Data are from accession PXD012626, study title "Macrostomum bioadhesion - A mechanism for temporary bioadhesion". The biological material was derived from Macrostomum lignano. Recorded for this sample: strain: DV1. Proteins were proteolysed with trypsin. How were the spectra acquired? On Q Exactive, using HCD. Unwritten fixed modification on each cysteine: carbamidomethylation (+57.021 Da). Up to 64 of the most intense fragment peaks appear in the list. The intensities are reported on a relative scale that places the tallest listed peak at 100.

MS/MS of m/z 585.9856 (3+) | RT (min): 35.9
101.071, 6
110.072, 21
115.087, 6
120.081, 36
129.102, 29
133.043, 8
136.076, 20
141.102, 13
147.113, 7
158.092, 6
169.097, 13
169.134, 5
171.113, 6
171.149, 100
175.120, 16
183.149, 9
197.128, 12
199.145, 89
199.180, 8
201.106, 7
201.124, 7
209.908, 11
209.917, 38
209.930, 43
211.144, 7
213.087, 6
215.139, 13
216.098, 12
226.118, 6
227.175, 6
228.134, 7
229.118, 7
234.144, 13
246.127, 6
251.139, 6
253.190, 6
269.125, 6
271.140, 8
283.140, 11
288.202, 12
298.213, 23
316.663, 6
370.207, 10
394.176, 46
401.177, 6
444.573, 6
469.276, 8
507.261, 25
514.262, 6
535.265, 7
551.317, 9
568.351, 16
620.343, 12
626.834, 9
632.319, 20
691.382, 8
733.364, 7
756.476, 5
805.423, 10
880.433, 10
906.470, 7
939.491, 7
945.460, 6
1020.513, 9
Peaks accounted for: y1 +K (147.113) | y2 +S (234.144) | y3 +C (394.176) | y4 +I (507.261) | y5 +L (620.343) | y6 +A (691.382) | y7 +N (805.423) | y8 +T (906.470) | y9 +N (1020.513) | b2 +VV (199.145) | b3 +V (298.213) | b6 +VGN (568.351) | y1-H2O (129.102) | b6-NH3 (551.317) | a2 (171.149) | PA-CO internal (141.102) | PA internal (169.097) | LI-CO internal (199.180) | NT internal (216.098) | LI internal (227.175) | GNP internal (269.125) | VGN internal (271.140) | NPA internal (283.140) | VVGN internal (370.207) | ANTN internal (401.177) | C(cam) immonium (133.043)
First choice: VVVVGNPANTNALICSK, probability 99%
Error: +0.0 ppm; Bond coverage: 12 of 16; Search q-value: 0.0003; Neutral mass: 1754.935 Da; Order not fixed by the main ion series: V4-N6, P7-A8